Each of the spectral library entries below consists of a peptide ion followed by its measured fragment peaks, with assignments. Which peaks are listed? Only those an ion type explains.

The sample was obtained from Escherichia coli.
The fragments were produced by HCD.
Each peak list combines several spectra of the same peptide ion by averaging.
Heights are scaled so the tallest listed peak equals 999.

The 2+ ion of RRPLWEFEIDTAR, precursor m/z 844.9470
157.110	35	y(1)-H2O
159.093	52	Imm-W
175.120	115	y(1)
296.186	30	b(2)-NH3
313.214	44	b(2)
347.204	293	y(3)
575.320	50	y(5)
671.852	59	b(10)^2+
757.899	32	b(12)^2+
758.394	35	y(12)-NH3^2+
766.901	275	y(12)^2+
835.948	401	precursor-H2O^2+
836.443	999	precursor-NH3^2+
838.467	28	b(6)
851.431	38	y(7)
1114.587	28	b(8)
1324.690	21	b(10)-H2O
1325.677	56	b(10)-NH3
1342.703	107	b(10)
1376.697	114	y(11)
1514.791	24	b(12)
1532.800	21	y(12)
ID confidence: 0.99